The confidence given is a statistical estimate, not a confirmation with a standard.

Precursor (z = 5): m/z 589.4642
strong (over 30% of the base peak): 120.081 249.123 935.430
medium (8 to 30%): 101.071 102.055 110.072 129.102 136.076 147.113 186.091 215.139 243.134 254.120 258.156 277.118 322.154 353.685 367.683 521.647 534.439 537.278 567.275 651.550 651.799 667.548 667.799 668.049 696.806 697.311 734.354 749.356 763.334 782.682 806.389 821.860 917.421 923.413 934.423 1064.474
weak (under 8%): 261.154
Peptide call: FEPGQSHAGVVQYSHNQM(+15.99)QEHVDM(+15.99)R
Probability correct: 60%
Neutral mass: 2942.285 Da
Ions assigned: y2+ at 322.154, y17+++ at 697.311, b2+ at 277.118, y2-CH4SO+ at 258.156, a2+ at 249.123, immonium Q at 101.071, immonium E at 102.055, immonium H at 110.072, immonium F at 120.081, immonium Y at 136.076

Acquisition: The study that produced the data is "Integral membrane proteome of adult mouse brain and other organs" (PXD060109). Sample origin: Mus musculus. Sample conditions: genotype: wild type; material: spleen; extract: integral membrane fraction (carbonate-extracted); time: adult. Digestion of the proteins employed trypsin.